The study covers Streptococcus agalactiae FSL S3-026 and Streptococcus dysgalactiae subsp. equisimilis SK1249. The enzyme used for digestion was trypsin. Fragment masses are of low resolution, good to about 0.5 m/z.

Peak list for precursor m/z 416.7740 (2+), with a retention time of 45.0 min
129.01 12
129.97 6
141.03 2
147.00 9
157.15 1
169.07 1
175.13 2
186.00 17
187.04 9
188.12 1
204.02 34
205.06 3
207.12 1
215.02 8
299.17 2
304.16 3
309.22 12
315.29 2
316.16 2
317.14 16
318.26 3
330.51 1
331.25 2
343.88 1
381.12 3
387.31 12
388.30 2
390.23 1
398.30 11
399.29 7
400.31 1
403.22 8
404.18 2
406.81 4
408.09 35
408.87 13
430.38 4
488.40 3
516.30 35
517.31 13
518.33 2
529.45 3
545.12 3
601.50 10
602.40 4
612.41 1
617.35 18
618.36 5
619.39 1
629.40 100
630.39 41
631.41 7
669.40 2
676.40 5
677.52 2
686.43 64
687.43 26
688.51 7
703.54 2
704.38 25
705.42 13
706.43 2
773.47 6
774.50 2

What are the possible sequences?
RFVLLGK
Match confidence: 99%

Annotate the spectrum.
129.01 = a1 or y1-H2O | 147.00 = y1 | 186.00 = y2-H2O | 204.02 = y2 | 299.17 = y3-H2O | 304.16 = b2 | 317.14 = y3 | 403.22 = b3 | 404.18 = b3 M+1 | 408.09 = prec-H2O++ | 430.38 = y4 | 488.40 = a4 | 516.30 = b4 | 517.31 = b4 M+1 | 529.45 = y5 | 629.40 = b5 | 630.39 = b5 M+1 | 676.40 = y6 | 677.52 = y6 M+1 | 686.43 = b6 | 687.43 = b6 M+1